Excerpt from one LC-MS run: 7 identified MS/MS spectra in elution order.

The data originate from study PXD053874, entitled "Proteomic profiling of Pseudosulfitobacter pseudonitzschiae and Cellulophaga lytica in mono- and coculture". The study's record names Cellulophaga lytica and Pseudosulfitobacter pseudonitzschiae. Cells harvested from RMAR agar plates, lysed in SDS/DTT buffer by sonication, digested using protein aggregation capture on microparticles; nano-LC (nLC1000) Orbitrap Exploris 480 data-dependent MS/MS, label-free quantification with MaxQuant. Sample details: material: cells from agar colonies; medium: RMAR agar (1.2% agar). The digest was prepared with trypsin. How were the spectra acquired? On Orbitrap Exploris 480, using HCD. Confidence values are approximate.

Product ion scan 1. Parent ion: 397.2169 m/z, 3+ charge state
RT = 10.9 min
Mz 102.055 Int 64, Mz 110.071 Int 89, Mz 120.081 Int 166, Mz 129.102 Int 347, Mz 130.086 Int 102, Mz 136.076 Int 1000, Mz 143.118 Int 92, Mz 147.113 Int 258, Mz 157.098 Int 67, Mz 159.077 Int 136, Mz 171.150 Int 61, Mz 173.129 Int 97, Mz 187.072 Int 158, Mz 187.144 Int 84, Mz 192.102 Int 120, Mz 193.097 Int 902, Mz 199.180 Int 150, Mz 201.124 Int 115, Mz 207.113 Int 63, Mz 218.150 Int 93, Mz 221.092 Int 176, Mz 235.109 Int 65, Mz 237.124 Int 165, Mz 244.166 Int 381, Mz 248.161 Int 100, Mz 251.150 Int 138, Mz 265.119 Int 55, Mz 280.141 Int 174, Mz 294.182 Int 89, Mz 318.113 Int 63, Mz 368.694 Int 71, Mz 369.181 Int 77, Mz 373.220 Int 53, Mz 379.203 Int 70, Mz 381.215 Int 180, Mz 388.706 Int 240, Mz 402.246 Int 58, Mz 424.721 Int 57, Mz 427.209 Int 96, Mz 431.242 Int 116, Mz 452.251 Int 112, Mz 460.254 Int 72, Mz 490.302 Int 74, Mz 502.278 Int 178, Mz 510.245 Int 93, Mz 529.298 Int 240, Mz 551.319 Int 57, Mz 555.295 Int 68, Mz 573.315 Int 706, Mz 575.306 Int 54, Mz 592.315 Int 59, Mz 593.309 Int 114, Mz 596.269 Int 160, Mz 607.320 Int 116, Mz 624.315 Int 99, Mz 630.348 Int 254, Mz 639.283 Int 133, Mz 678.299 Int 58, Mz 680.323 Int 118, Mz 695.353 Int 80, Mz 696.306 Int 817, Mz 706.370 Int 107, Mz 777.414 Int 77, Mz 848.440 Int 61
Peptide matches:
* LLDAASEASKGK, probability 90%
Elemental formula: C50H88N14O19
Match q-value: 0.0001
Annotation:
Imm-E: 102.06
y1-H2O: 129.10
y1-NH3: 130.09
y1: 147.11
a2: 199.18
y9++: 424.72
y5: 490.30
y7: 706.37
y8: 777.41
y9: 848.44
Likely interfering peptide: VGEMMTK [z=2] - b2 157.10, y2 248.16, y3 379.20, y4 510.25, y5 639.28, y6 696.31

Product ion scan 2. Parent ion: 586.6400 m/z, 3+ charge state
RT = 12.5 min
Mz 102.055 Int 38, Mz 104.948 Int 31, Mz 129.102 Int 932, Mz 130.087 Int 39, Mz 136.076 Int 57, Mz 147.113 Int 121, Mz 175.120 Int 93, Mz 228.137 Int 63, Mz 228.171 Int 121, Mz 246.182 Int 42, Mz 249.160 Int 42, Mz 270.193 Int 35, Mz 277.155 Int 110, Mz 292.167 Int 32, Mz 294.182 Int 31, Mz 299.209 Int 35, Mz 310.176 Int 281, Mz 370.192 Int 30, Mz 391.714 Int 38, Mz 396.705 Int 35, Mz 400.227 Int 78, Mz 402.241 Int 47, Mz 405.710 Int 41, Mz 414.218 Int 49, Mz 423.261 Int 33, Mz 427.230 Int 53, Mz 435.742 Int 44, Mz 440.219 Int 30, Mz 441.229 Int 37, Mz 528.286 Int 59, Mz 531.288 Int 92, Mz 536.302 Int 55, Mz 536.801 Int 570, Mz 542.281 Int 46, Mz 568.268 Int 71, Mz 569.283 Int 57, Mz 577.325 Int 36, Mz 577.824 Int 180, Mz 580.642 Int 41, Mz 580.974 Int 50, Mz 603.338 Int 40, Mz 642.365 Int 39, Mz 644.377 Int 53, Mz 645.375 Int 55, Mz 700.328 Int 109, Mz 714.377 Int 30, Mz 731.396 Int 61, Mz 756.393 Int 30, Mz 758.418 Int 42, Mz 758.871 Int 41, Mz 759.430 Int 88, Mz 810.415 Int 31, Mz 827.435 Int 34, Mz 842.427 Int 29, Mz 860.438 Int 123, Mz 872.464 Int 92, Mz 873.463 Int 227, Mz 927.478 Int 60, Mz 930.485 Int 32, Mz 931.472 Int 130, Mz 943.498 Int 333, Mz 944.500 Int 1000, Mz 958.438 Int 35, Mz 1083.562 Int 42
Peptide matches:
* RLKEDNAAEQEDIVK, probability 99%
Elemental formula: C73H124N22O28
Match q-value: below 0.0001
Annotation:
Imm-E: 102.06
y1-H2O: 129.10
y1-NH3: 130.09
y1: 147.11
y2: 246.18
b2: 270.19
b6-NH3++: 370.19
b7-NH3++: 405.71
b7++: 414.22
b8-NH3++: 441.23
b10-H2O++: 569.28
prec-H2O+++: 580.64
prec-NH3+++: 580.97
y5: 603.34
b5: 642.37
b12++: 700.33
y6-NH3: 714.38
y6: 731.40
b6: 756.39
b7-NH3: 810.42
b7: 827.44
y7-H2O: 842.43
y7: 860.44
y8: 931.47
Likely interfering peptide: VKANNIELNR [z=2] - y1 175.12, b2 228.17, b3 299.21, y4 531.29, y5 644.38, y6 758.42, y7 872.46, y8 943.50

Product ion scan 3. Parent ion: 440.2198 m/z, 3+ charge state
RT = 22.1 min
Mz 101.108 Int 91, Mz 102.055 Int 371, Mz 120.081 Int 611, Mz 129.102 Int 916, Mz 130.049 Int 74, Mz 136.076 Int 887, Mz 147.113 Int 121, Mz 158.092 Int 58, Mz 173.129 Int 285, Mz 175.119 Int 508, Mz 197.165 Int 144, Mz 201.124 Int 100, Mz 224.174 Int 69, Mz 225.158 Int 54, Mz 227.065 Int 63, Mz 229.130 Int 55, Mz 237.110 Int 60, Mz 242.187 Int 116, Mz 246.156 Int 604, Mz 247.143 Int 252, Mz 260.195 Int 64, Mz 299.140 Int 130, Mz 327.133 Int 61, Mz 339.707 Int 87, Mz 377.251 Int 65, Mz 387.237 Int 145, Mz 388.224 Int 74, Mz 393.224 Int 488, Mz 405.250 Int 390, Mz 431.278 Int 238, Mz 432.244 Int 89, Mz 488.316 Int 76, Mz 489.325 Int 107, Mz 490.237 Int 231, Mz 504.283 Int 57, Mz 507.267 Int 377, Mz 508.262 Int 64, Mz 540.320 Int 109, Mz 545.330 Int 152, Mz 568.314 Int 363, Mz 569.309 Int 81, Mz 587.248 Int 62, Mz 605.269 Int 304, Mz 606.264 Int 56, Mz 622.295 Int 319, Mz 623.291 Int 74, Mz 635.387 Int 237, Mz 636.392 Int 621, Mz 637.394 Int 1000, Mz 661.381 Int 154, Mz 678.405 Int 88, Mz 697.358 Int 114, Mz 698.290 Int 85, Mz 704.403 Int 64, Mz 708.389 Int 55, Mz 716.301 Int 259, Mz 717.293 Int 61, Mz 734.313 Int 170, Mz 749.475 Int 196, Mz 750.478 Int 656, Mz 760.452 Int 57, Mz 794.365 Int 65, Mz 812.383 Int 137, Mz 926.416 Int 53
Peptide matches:
* KLYYEDNFAR, probability 99%
Elemental formula: C61H87N15O18
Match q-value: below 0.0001
Annotation:
a1: 101.11
Imm-E: 102.06
Imm-F: 120.08
Imm-Y: 136.08
y1-NH3: 158.09
y1: 175.12
b2-H2O: 224.17
b2-NH3: 225.16
y2-NH3: 229.13
b2: 242.19
y2: 246.16
YY-CO internal: 299.14
YY internal: 327.13
a3: 377.25
b3-H2O: 387.24
b3-NH3: 388.22
y3: 393.22
b3: 405.25
y4-NH3: 490.24
y4: 507.27
a4: 540.32
b4: 568.31
y5-NH3: 605.27
y5: 622.30
b5: 697.36
y6-NH3: 734.31
b6-H2O: 794.37
b6: 812.38

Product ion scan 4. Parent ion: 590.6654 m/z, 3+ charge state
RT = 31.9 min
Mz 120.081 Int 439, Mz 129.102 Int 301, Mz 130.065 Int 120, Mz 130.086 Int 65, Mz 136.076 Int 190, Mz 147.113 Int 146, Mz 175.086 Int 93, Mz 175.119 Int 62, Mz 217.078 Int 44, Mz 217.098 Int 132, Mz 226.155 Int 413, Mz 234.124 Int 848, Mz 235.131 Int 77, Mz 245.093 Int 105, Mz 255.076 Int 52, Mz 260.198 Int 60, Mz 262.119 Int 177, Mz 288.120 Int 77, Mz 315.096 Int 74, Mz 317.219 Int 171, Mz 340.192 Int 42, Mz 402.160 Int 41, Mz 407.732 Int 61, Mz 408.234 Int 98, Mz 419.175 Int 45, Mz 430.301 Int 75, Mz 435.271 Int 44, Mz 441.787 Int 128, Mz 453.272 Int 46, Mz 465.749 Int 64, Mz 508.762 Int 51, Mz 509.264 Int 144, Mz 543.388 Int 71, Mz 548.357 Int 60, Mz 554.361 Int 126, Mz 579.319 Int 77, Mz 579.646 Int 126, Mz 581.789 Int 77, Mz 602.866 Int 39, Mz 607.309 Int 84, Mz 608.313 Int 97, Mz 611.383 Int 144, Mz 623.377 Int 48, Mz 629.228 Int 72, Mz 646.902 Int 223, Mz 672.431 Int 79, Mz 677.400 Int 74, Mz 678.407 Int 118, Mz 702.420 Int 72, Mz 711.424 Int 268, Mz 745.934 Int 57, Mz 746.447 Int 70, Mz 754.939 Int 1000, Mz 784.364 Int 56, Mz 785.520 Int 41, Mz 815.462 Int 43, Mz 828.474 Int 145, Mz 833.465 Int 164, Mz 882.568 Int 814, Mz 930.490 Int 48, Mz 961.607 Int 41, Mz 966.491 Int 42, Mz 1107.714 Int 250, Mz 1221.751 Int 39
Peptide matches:
* NFSEANPKPIELIGLK, probability 99%
Elemental formula: C81H132N20O24
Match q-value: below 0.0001
Annotation:
Imm-F: 120.08
y1-H2O: 129.10
y1-NH3: 130.09
y1: 147.11
PK internal: 226.16
a2: 234.12
b2-NH3: 245.09
y2: 260.20
b2: 262.12
SEA internal: 288.12
y3: 317.22
SEAN internal: 402.16
y4: 430.30
y8++: 441.79
PIEL internal: 453.27
y5: 543.39
y10++: 554.36
y11-NH3++: 602.87
y11++: 611.38
PIELIG internal: 623.38
y12++: 646.90
y6: 672.43
y13-H2O++: 702.42
y13++: 711.42
y14-H2O++: 745.93
y14++: 754.94
y7: 785.52
y15++: 828.47
y8: 882.57
y10: 1107.71
y11: 1221.75

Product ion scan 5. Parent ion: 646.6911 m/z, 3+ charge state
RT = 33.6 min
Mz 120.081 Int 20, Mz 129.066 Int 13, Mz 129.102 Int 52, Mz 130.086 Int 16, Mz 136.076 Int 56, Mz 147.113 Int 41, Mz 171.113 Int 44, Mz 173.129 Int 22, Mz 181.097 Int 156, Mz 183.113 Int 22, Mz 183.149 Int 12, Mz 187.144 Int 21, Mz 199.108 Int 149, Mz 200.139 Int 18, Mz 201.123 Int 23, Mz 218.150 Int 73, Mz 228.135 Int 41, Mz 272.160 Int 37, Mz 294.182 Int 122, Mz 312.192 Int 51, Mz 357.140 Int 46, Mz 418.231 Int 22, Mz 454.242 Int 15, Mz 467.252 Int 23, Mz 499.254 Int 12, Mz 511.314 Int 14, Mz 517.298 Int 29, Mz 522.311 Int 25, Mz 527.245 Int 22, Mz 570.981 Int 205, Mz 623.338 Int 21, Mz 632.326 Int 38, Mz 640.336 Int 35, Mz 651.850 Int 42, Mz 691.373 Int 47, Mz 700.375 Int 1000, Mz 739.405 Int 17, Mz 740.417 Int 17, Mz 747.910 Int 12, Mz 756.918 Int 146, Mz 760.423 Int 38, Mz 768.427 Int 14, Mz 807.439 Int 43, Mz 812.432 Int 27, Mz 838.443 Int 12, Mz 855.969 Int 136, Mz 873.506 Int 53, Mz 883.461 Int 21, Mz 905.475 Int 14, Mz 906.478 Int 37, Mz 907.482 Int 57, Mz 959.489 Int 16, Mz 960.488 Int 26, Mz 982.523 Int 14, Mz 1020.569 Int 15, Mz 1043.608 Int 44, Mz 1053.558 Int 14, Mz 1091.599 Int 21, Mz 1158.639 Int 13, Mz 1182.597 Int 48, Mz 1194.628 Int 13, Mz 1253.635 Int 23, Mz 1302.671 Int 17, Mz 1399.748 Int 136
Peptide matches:
* AGVPTIPGSDGLLKDVAEAK, probability 99%
Elemental formula: C85H144N22O29
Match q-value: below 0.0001
Annotation:
b2: 129.07
y1-H2O: 129.10
y1-NH3: 130.09
y1: 147.11
GL internal: 171.11
PT-H2O internal: 181.10
PT internal: 199.11
a3: 200.14
y2-NH3: 201.12
y2: 218.15
b3: 228.14
PTI-H2O internal: 294.18
PTI internal: 312.19
PGSD internal: 357.14
y4: 418.23
y5: 517.30
y10++: 522.31
PGSDGL internal: 527.25
y17+++: 570.98
y12++: 623.34
y6: 632.33
y13++: 651.85
y14-H2O++: 691.37
y14++: 700.38
y15-H2O++: 747.91
y15++: 756.92
y7: 760.42
y16++: 807.44
y17++: 855.97
y8: 873.51
y10: 1043.61
y11: 1158.64
y14: 1399.75

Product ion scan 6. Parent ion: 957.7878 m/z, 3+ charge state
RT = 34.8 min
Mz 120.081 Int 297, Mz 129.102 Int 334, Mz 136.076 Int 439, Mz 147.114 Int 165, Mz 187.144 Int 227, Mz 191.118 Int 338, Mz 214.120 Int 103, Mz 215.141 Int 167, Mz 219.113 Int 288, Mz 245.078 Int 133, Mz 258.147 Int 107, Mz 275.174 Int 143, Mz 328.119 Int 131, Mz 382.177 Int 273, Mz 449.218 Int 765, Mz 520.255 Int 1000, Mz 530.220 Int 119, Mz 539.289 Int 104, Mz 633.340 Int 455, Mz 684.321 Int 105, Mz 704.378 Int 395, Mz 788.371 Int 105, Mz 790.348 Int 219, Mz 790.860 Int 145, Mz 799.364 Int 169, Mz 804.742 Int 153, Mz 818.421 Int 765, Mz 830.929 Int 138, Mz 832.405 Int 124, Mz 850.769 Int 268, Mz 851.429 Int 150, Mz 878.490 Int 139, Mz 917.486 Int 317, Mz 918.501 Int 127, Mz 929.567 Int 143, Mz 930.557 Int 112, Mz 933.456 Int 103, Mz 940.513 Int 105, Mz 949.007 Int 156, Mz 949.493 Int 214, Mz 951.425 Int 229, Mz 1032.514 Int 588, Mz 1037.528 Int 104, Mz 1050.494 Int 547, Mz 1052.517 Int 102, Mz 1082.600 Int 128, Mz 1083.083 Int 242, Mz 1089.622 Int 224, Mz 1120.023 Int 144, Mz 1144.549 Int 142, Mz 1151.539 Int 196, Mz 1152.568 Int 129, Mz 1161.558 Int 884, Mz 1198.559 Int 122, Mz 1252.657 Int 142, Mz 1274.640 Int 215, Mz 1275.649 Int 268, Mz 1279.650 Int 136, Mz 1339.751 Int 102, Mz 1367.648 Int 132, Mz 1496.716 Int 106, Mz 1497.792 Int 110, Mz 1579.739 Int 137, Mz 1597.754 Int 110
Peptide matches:
* AFYYDKYVTTDETIEDVNAIAC[+71.0371]QK, probability 90%
Annotation:
Imm-F: 120.08
y1-H2O: 129.10
Imm-Y: 136.08
y1: 147.11
TI-CO internal: 187.14
a2: 191.12
VN internal: 214.12
TI internal: 215.14
b2: 219.11
DE internal: 245.08
y2-NH3: 258.15
y2: 275.17
b3: 382.18
y3: 449.22
y4: 520.26
y5: 633.34
y6: 704.38
b6: 788.37
b13-H2O++: 790.35
b13++: 799.36
y7: 818.42
y8: 917.49
b7: 951.43
y9: 1032.51
b8: 1050.49
b9: 1151.54
y10: 1161.56
y11: 1274.64
y11 iso1: 1275.65

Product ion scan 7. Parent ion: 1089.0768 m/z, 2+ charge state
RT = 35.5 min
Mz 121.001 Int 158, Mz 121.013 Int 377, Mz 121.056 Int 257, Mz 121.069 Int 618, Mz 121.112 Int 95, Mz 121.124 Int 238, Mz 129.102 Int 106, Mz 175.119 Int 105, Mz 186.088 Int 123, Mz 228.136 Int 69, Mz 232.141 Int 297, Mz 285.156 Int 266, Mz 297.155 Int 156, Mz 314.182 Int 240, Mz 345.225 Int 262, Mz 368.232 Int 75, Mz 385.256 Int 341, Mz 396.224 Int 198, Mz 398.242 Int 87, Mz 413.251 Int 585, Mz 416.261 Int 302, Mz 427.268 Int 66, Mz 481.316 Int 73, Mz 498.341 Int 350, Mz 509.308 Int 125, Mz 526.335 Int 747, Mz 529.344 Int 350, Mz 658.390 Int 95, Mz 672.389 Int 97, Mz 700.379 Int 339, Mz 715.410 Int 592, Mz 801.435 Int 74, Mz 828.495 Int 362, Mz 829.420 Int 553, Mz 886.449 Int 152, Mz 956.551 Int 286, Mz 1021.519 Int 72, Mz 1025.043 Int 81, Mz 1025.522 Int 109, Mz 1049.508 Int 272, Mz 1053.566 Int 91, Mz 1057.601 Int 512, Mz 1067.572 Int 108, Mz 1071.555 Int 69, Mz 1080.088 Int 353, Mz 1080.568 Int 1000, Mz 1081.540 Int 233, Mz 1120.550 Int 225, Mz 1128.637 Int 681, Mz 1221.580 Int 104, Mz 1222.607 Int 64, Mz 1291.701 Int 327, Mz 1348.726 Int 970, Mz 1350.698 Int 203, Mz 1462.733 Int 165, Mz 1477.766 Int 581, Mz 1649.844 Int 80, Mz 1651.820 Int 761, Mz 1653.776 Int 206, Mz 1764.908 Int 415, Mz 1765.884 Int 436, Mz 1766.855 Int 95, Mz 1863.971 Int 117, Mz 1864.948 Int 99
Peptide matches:
* KGQVLC[+71.0371]EGYATQLGELALGR, probability 90%
Annotation:
y1: 175.12
GQ internal: 186.09
QV internal: 228.14
y2: 232.14
GQV internal: 285.16
b3-NH3: 297.16
b3: 314.18
y3: 345.23
a4: 385.26
b4-NH3: 396.22
GQVL internal: 398.24
b4: 413.25
y4: 416.26
a5: 498.34
b5-NH3: 509.31
b5: 526.34
y5: 529.34
y6: 658.39
a6: 672.39
b6: 700.38
y7: 715.41
a7: 801.44
y8: 828.50
b7: 829.42
b8: 886.45
y9: 956.55
a9: 1021.52
b9: 1049.51
y10: 1057.60
prec-NH3++: 1080.57
b10: 1120.55
y11: 1128.64
b11: 1221.58
y12: 1291.70
y13: 1348.73
b13: 1462.73
y14: 1477.77
y15: 1651.82
y16: 1764.91
y17: 1863.97